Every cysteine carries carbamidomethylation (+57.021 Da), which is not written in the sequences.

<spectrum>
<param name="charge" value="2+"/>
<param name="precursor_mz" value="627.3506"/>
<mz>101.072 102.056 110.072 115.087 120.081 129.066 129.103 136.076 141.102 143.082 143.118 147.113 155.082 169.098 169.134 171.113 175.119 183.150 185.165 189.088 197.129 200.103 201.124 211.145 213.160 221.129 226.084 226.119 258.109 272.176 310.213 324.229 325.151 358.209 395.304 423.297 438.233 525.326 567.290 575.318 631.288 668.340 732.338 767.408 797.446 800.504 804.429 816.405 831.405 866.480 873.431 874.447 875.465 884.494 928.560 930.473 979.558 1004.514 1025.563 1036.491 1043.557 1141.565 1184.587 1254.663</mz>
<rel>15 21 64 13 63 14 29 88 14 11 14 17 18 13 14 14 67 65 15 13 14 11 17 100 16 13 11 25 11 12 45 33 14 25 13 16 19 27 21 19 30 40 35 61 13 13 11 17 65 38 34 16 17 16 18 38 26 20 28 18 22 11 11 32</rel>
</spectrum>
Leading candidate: LPLVVTPM(+15.99)PDR (99%)
PTMs: oxidation on M8
Mass error: +1.4 ppm
Bonds covered: 6 of 10
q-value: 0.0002
Source protein: NADH-quinone oxidoreductase (nqo5, A0ABY3Z3B9)
Position in protein: 801-811
Measured neutral mass: 1252.687 Da
Peak annotations:
b2	211.145
y1	175.119
y7	831.405
a2	183.150
y7-CH4SO	767.408
PLV internal	310.213
y6-CH4SO	668.340
y8	930.473
y8-CH4SO	866.480
y6	732.338
b3	324.229
y5	631.288
y9-CH4SO	979.558
y9	1043.557
y5-CH4SO	567.290
b4	423.297
a4	395.304

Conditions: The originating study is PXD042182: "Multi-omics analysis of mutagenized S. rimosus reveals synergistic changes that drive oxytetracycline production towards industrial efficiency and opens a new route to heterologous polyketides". Organism: Streptomyces rimosus subsp. rimosus. Conditions of this sample: material: cells. The protein sample was treated with trypsin for digestion. Note that the instrument was Q Exactive HF. Fragments with a clear isotope pattern were recalculated as singly charged ions.